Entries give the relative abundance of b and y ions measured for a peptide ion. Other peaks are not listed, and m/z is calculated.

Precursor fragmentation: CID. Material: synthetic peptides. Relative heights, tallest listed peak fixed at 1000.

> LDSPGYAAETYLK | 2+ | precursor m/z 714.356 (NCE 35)
(229.118) 70 [b2]
(260.197) 20 [y2]
(316.150) 110 [b3]
(413.203) 20 [b4]
(423.260) 40 [y3]
(470.225) 30 [b5]
(479.748) 30 [y8(2+)]
(508.258) 20 [y9(2+)]
(524.308) 110 [y4]
(556.785) 920 [y10(2+)]
(600.301) 1000 [y11(2+)]
(633.288) 90 [b6]
(653.350) 110 [y5]
(657.814) 60 [y12(2+)]
(704.325) 50 [b7]
(724.388) 220 [y6]
(775.362) 30 [b8]
(795.425) 410 [y7]
(904.405) 50 [b9]
(958.488) 150 [y8]
(1005.452) 20 [b10]
(1015.509) 120 [y9]
(1112.562) 360 [y10]
(1168.516) 20 [b11]
(1199.594) 90 [y11]
(1281.600) 30 [b12]
(1314.621) 20 [y12]

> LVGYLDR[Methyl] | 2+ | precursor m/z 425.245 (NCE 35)
(213.160) 310 [b2]
(270.181) 20 [b3]
(304.162) 20 [y2]
(368.703) 10 [y6(2+)]
(417.246) 90 [y3]
(433.245) 10 [b4]
(546.329) 10 [b5]
(580.309) 30 [y4]
(637.330) 1000 [y5]
(736.399) 30 [y6]

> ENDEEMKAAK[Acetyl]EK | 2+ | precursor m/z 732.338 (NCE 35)
(276.155) 140 [y2]
(358.719) 60 [y6(2+)]
(359.120) 160 [b3]
(424.239) 50 [y7(2+)]
(446.261) 350 [y3]
(474.192) 30 [b8(2+)]
(488.162) 60 [b4]
(488.760) 20 [y8(2+)]
(509.711) 30 [b9(2+)]
(517.298) 650 [y4]
(553.282) 530 [y9(2+)]
(588.335) 1000 [y5]
(594.764) 30 [b10(2+)]
(610.795) 460 [y10(2+)]
(617.205) 120 [b5]
(659.285) 100 [b11(2+)]
(667.816) 460 [y11(2+)]
(716.430) 670 [y6]
(748.245) 110 [b6]
(847.471) 850 [y7]
(876.340) 40 [b7]
(947.378) 170 [b8]
(976.513) 400 [y8]
(1018.415) 180 [b9]
(1105.556) 180 [y9]
(1188.520) 160 [b10]
(1220.583) 110 [y10]
(1317.563) 190 [b11]
(1334.626) 20 [y11]

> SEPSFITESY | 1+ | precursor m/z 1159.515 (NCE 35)
(548.235) 20 [b5]
(612.288) 50 [y5]
(661.319) 200 [b6]
(759.356) 40 [y6]
(762.367) 190 [b7]
(891.409) 390 [b8]
(943.441) 1000 [y8]
(978.441) 380 [b9]